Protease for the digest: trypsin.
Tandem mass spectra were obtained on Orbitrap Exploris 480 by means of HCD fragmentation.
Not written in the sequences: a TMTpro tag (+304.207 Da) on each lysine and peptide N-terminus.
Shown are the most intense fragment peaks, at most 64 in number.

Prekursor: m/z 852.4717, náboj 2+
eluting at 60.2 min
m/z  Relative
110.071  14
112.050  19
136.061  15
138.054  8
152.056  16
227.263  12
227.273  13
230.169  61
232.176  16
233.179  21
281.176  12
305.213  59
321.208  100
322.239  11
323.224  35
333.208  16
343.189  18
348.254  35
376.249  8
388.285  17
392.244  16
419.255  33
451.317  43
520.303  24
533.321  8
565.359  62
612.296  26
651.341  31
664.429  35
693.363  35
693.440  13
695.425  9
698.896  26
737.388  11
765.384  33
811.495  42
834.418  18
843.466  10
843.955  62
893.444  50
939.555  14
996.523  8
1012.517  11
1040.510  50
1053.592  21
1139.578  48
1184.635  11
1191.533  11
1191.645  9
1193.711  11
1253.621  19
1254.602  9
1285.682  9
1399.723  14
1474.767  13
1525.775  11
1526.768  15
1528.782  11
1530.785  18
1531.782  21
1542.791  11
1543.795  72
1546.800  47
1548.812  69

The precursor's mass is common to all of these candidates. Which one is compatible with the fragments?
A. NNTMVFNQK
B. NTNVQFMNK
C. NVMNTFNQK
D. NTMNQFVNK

D = NTMNQFVNK. Matched b and y ions: 6 for A, 9 for B, 4 for C and 16 for D.

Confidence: 99%
Explained peaks: y2 at 565.36; p-NH3++ at 843.96; cleaved tag at 305.21; b6 at 1040.51; b5 at 893.44; b7 at 1139.58; y1 at 451.32; y4 at 811.50; y3 at 664.43; b1 at 419.26; b4 at 765.38; b3 at 651.34; b2 at 520.30; y6 at 1053.59; b8 at 1253.62; y5 at 939.56; a4 at 737.39; y7 at 1184.64; a6 at 1012.52; p-H2O++ at 843.47; y8 at 1285.68